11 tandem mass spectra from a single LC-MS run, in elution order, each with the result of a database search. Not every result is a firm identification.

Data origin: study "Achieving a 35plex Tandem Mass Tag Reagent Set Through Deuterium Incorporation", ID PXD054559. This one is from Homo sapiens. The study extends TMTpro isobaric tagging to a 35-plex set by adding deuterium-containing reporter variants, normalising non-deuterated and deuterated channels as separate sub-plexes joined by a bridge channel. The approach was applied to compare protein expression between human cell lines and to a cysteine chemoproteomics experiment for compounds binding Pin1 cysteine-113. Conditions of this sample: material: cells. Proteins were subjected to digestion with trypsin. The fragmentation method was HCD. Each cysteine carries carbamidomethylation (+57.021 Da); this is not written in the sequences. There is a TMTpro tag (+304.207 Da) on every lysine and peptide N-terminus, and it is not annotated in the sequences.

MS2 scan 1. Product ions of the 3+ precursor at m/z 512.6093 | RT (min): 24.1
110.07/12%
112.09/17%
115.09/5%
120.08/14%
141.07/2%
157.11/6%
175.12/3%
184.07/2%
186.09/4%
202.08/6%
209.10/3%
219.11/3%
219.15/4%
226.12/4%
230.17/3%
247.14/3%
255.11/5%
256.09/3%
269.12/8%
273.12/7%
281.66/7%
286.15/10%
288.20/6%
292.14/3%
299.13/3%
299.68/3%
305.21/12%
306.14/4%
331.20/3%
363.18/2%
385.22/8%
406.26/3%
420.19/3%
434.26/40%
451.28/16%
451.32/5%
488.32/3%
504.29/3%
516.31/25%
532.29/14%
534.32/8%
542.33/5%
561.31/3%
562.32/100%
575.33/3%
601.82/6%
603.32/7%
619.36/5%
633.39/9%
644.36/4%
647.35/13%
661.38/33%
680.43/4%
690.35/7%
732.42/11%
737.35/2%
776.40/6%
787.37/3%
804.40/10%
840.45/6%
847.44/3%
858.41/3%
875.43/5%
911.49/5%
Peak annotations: 175.12 = y1+ +R, 286.15 = y2+ +E(-h2o), 385.22 = y3+ +V, 532.29 = y4+ +F, 603.32 = y5+ +A, 690.35 = y6+ +S, 804.40 = y7+ +N, 875.43 = y8+ +A, 434.26 = b1+ +E, 562.32 = b2+ +Q, 661.38 = b3+ +V, 732.42 = b4+ +A, 157.11 = y1-H2O+, 269.12 = y2-NH3+, 787.37 = y7-NH3+, 858.41 = y8-NH3+, 644.36 = b3-NH3+, 406.26 = a1+, 534.32 = a2+, 633.39 = a3+, 184.07 = internal NS-H2O, 186.09 = internal AN, 202.08 = internal NS, 219.11 = internal AF, 219.15 = internal FV-CO, 247.14 = internal FV, 255.11 = internal ANS-H2O, 273.12 = internal ANS, 306.14 = internal SAF, 420.19 = internal NSAF, 112.09 = immonium R-NH3, 120.08 = immonium F, 305.21 = whole tag
ID: EQVANSAFVE(-h2o)R (85%); else none of these (15%)
Calculated mass: 1534.8064 Da
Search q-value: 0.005
Order not fixed by the main ion series: none

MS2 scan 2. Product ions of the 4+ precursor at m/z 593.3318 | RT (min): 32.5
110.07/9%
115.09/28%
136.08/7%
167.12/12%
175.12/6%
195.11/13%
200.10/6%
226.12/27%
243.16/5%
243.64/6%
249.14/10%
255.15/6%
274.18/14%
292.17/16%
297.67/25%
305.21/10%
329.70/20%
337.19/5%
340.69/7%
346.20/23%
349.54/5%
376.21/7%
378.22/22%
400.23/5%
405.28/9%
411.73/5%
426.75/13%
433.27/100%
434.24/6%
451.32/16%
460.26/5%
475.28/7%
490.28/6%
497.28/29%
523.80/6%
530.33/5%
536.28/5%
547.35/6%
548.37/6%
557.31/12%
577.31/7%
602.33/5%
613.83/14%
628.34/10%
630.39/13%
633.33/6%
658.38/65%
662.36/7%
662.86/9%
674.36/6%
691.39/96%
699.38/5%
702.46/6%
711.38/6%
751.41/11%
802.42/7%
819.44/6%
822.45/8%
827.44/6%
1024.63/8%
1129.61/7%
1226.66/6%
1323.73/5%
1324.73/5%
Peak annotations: 175.12 = y1+ +R, 400.23 = y4+ +GAP, 497.28 = y5+ +P, 249.14 = y5++, 297.67 = y6++ +P, 691.39 = y7+ +P, 346.20 = y7++, 819.44 = y8+ +Q, 1129.61 = y12+, 1226.66 = y13+ +P, 613.83 = y13++, 1323.73 = y14+ +P, 662.36 = y14++, 433.27 = b1+ +Q, 530.33 = b2+ +P, 658.38 = b3+ +Q, 255.15 = y2-NH3+, 577.31 = y6-NH3+, 674.36 = y7-NH3+, 802.42 = y8-NH3+, 405.28 = a1+, 630.39 = a3+, 167.12 = internal PP-CO, 195.11 = internal PP, 200.10 = internal AQ, 226.12 = internal PQ, 292.17 = internal PPP, 337.19 = internal PPAA, 434.24 = internal PPPAA, 460.26 = internal PPPPA, 536.28 = internal PPAAAQ, 557.31 = internal PPPPPA, 305.21 = whole tag, 662.86 = y14++ isotope, 1324.73 = y14+ isotope
ID: QPQPPPPPPPAAAQPPPGAPR with an M+1 precursor (99%)
Calculated mass: 2368.2976 Da
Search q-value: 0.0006
Protein's organism: Homo sapiens
Order not fixed by the main ion series: P10-A13, G18-P20

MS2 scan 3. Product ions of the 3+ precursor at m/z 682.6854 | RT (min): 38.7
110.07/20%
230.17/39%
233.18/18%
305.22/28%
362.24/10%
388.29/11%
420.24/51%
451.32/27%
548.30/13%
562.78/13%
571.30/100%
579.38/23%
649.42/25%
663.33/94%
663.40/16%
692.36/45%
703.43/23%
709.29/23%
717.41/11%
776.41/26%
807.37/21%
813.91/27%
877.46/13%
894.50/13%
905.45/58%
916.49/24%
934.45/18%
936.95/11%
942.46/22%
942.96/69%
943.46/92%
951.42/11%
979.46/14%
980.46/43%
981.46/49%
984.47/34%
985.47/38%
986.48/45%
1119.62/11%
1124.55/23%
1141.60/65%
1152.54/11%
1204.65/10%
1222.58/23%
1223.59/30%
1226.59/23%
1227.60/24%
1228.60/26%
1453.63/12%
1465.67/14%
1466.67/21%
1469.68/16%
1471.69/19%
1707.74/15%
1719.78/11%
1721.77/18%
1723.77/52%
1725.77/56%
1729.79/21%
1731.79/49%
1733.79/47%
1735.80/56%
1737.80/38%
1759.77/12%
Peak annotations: no ion series assigned
ID: no reliable match

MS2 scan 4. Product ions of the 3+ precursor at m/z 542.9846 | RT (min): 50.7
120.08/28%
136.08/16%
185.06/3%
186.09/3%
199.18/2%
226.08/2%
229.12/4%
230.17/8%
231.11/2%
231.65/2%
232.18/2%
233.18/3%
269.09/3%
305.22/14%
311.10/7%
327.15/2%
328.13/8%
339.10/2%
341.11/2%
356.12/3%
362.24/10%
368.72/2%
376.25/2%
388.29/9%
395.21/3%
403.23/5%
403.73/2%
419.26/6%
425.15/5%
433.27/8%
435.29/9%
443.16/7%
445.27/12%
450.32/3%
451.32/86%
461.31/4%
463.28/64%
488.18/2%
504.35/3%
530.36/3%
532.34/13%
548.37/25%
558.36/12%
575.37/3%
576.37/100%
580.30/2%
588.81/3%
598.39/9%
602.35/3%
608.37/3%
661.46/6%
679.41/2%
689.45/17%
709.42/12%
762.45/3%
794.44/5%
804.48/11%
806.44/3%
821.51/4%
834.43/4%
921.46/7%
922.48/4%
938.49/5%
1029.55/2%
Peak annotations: 451.32 = y1+ +K, 598.39 = y2+ +F, 938.49 = y5+ +DN(-nh3)Q, 362.24 = b1+ +G, 463.28 = b2+ +T, 576.37 = b3+ +L, 689.45 = b4+ +I, 804.48 = b5+ +D, 1029.55 = b7+ +N(-nh3)Q, 709.42 = y3-NH3+, 806.44 = y4-NH3+, 921.46 = y5-NH3+, 445.27 = b2-H2O+, 558.36 = b3-H2O+, 435.29 = a2+, 548.37 = a3+, 661.46 = a4+, 226.08 = internal N(-nh3)Q, 229.12 = internal ID, 341.11 = internal DN(-nh3)Q, 488.18 = internal DN(-nh3)QF, 120.08 = immonium F, 305.22 = whole tag
ID: GTLIDN(-nh3)QFK (55%); else GTLIDNQ(-nh3)FK (20%); else none of these (25%)

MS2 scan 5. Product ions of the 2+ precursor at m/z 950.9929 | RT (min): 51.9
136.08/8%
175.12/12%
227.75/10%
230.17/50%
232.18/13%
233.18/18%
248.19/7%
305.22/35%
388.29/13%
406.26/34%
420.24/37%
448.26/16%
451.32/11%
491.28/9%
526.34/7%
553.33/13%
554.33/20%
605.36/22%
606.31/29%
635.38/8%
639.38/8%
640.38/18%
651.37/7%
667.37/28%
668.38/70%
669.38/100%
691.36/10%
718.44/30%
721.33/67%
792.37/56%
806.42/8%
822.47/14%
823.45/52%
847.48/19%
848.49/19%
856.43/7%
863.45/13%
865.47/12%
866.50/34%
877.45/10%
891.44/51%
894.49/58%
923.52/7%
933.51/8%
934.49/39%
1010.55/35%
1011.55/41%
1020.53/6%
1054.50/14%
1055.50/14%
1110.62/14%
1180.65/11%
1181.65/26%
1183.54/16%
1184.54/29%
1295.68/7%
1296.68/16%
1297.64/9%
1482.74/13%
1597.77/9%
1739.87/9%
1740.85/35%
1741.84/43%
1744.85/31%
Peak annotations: 451.32 = y1+ +K, 605.36 = y3+ +D(-h2o)G, 718.44 = y4+ +L, 847.48 = y5+ +E, 1010.55 = y6+ +Y, 1180.65 = y8+ +AV, 1295.68 = y9+ +D, 420.24 = b1+ +D, 491.28 = b2+ +A, 606.31 = b3+ +D, 721.33 = b4+ +D, 792.37 = b5+ +A, 891.44 = b6+ +V, 1054.50 = b7+ +Y, 1183.54 = b8+ +E, 863.45 = a6+, 136.08 = immonium Y, 305.22 = whole tag, 848.49 = y5+ isotope, 1011.55 = y6+ isotope, 1055.50 = b7+ isotope
ID: DADDAVYELD(-h2o)GK (90%)
Calculated mass: 1899.9711 Da
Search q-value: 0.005
Protein's organism: Homo sapiens
Order not fixed by the main ion series: D10-G11

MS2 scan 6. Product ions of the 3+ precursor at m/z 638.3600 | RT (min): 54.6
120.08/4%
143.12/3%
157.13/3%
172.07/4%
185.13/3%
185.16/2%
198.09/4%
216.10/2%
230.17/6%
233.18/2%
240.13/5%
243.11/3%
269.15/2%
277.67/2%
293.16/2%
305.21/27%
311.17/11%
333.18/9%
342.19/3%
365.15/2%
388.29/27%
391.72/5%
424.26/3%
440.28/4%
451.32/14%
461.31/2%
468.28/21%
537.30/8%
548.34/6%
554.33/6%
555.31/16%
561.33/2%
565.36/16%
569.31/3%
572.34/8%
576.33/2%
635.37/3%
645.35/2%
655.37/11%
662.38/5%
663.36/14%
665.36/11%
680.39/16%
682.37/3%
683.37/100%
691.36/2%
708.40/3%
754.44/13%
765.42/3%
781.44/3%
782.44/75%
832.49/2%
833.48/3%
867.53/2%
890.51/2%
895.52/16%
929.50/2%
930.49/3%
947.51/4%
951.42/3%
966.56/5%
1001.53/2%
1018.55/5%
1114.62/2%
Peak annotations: no ion series assigned
ID: none found

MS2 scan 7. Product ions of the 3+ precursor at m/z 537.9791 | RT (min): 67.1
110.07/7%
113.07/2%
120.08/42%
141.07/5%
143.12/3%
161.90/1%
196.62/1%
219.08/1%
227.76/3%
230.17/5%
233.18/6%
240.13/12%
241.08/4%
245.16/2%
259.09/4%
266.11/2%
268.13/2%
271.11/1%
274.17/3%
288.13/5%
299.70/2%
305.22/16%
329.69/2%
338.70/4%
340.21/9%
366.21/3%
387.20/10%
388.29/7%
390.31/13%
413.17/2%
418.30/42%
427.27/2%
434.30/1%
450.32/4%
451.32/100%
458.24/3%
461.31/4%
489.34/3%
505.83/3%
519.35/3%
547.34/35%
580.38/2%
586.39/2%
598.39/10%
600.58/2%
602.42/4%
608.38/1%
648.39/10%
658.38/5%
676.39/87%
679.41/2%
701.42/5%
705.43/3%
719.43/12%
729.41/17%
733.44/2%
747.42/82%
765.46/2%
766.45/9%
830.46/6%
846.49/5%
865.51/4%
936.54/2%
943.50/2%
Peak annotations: 451.32 = y1+ +K, 598.39 = y2+ +F, 299.70 = y2++, 766.45 = y4+ +N(-nh3)A, 865.51 = y5+ +V, 936.54 = y6+ +A, 418.30 = b1+ +I, 547.34 = b2+ +E, 676.39 = b3+ +E, 747.42 = b4+ +A, 846.49 = b5+ +V, 943.50 = b6+ +N(-nh3), 434.30 = y1-NH3+, 580.38 = y2-H2O+, 658.38 = b3-H2O+, 729.41 = b4-H2O+, 390.31 = a1+, 519.35 = a2+, 648.39 = a3+, 719.43 = a4+, 241.08 = internal EE-H2O, 259.09 = internal EE, 268.13 = internal AVN(-nh3), 120.08 = immonium F, 305.22 = whole tag
ID: IEEAVN(-nh3)AFK (75%); else none of these (25%)

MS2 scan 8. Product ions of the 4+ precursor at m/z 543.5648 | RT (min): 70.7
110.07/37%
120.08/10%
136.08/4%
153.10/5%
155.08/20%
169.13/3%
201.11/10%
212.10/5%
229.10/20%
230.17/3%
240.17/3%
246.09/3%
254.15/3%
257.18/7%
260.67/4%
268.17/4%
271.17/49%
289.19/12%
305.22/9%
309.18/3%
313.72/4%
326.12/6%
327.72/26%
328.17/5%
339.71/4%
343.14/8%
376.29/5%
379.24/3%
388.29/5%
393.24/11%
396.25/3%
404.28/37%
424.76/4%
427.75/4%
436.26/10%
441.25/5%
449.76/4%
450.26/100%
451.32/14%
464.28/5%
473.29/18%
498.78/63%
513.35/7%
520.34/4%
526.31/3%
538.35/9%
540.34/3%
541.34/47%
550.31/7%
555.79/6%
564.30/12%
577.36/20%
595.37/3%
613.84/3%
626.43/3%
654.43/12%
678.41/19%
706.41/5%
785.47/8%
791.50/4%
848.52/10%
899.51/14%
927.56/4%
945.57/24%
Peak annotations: no ion series assigned
ID: unknown

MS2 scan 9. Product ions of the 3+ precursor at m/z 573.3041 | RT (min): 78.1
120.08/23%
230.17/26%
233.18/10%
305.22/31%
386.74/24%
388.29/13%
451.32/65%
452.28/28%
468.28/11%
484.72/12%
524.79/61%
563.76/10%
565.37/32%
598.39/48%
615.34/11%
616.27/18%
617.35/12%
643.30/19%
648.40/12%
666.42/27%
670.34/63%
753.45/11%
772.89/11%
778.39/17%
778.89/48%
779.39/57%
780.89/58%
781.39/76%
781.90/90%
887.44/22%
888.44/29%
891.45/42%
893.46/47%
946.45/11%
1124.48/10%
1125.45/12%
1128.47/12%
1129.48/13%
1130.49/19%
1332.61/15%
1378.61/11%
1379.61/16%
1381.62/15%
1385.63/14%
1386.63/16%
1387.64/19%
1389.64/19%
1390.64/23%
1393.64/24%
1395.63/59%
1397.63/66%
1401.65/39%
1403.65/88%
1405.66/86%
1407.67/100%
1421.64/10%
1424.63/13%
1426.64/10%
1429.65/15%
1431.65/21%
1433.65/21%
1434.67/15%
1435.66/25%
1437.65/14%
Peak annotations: no ion series assigned
ID: no peptide assigned

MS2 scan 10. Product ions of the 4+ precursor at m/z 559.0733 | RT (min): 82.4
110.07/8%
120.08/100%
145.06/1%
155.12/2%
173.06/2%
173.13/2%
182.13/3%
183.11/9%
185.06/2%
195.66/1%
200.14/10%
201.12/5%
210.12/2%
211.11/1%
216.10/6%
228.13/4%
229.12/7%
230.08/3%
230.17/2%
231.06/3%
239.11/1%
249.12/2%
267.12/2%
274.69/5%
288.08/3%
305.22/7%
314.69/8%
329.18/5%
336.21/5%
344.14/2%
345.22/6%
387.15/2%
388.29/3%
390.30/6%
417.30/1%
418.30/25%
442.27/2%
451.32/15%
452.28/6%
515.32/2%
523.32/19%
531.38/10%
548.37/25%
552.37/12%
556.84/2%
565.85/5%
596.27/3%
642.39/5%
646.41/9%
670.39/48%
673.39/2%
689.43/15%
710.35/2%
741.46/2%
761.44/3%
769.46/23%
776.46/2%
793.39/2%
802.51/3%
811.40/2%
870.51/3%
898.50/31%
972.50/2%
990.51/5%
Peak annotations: 451.32 = y1+ +K, 552.37 = y2+ +T, 689.43 = y3+ +H, 345.22 = y3++, 802.51 = y4+ +I, 515.32 = y6++ +NL, 565.85 = y7++ +T, 418.30 = b1+ +I, 531.38 = b2+ +L, 646.41 = b3+ +D, 761.44 = b4+ +D, 990.51 = b7+ +GGD, 336.21 = y3-H2O++, 556.84 = y7-H2O++, 972.50 = b7-H2O+, 390.30 = a1+, 230.08 = internal DGG, 288.08 = internal DDG, 329.18 = internal LTN, 344.14 = internal LDD, 442.27 = internal LTNL, 110.07 = immonium H, 305.22 = whole tag
ID: ILDDGGDLTNLIHTK (99%)
Calculated mass: 2232.2611 Da
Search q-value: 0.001
Protein's organism: Homo sapiens
Order not fixed by the main ion series: G5-D7, N10-L11

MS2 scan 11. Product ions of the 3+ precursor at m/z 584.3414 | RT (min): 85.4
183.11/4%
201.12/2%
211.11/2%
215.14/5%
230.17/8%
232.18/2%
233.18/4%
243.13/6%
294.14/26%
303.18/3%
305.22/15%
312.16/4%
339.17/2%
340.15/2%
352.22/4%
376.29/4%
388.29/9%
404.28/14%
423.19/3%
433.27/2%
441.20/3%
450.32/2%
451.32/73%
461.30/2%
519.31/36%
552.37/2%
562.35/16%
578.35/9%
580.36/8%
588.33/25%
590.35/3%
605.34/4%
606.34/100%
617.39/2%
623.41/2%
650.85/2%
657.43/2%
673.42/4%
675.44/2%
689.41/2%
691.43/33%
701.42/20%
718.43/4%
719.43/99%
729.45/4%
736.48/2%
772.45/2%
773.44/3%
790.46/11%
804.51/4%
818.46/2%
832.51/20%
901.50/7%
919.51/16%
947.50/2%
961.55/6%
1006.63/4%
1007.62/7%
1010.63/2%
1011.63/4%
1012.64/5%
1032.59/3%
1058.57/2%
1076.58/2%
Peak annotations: 451.32 = y1+ +K, 580.36 = y2+ +E, 790.46 = y4+ +N(-nh3)L, 919.51 = y5+ +E, 1032.59 = y6+ +L, 404.28 = b1+ +V, 519.31 = b2+ +D, 606.34 = b3+ +S, 719.43 = b4+ +L, 832.51 = b5+ +L, 961.55 = b6+ +E, 1058.57 = b7+ +N(-nh3), 562.35 = y2-H2O+, 675.44 = y3-H2O+, 772.45 = y4-H2O+, 773.44 = y4-NH3+, 901.50 = y5-H2O+, 588.33 = b3-H2O+, 701.42 = b4-H2O+, 376.29 = a1+, 691.43 = a4+, 804.51 = a5+, 183.11 = internal N(-nh3)L-CO, 201.12 = internal SL, 211.11 = internal N(-nh3)L, 215.14 = internal LE-CO, 243.13 = internal LE, 340.15 = internal LEN(-nh3), 305.22 = whole tag
ID: VDSLLEN(-nh3)LEK (75%); else none of these (25%)